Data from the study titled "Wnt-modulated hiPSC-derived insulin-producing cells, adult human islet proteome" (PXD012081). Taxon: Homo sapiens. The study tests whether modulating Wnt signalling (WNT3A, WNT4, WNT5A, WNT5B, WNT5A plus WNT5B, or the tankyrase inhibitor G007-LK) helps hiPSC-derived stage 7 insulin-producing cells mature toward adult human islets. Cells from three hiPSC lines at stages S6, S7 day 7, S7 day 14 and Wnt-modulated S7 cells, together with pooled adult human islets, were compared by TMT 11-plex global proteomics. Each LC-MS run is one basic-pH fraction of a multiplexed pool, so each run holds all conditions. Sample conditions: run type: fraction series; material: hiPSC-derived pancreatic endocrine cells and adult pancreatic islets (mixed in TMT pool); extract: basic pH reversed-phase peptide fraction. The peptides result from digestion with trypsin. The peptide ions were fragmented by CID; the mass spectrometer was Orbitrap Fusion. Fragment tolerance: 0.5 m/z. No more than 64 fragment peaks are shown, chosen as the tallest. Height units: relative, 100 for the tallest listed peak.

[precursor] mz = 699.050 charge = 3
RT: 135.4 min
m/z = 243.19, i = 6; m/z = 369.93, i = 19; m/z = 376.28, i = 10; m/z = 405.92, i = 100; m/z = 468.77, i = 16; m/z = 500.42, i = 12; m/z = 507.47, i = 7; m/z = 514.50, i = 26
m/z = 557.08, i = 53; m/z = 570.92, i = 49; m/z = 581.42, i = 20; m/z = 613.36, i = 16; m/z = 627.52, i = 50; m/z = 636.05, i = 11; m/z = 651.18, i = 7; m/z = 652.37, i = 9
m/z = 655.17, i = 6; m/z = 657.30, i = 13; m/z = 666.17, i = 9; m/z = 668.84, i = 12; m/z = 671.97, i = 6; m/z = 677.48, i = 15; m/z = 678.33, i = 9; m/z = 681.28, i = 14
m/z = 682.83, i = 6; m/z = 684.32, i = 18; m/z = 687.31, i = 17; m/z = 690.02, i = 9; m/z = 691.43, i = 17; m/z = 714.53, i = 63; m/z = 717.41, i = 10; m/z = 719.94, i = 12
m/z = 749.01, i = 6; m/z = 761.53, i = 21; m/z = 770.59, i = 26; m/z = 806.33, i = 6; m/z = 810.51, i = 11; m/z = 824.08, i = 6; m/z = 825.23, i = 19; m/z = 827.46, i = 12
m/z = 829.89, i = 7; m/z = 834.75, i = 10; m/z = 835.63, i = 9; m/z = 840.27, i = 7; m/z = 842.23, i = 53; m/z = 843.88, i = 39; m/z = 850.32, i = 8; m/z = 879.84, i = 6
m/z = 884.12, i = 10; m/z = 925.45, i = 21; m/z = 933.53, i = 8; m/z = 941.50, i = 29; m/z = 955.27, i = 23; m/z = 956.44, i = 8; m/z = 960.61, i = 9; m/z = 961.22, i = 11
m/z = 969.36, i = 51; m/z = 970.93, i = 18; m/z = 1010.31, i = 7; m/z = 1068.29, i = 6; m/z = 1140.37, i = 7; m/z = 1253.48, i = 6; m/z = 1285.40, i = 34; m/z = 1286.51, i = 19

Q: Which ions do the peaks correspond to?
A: 657.30 y5; 714.53 y6; 842.23 y7; 955.27 y8; 1068.29 y9; 1285.40 y11; 749.01 y13²⁺; 806.33 y14²⁺; 884.12 y15²⁺; 243.19 b2²⁺; 810.51 b5; 405.92 b5²⁺; 514.50 b7²⁺; 1140.37 b8; 570.92 b8²⁺; 1253.48 b9; 627.52 b9²⁺; 691.43 b10²⁺; 719.94 b11²⁺; 770.59 b12²⁺; 843.88 b13²⁺; 925.45 b14²⁺; 961.22 b15²⁺; 825.23 y7-NH3; 850.32 b6-NH3; 1010.31 b7-NH3; 761.53 b12-H2O²⁺; 834.75 b13-H2O²⁺; 956.44 y8 M+1; 1286.51 y11 M+1

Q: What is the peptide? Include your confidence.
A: [+229.1629]-VRLPDGC[+57.0215]LLQGTFYAR, 0.99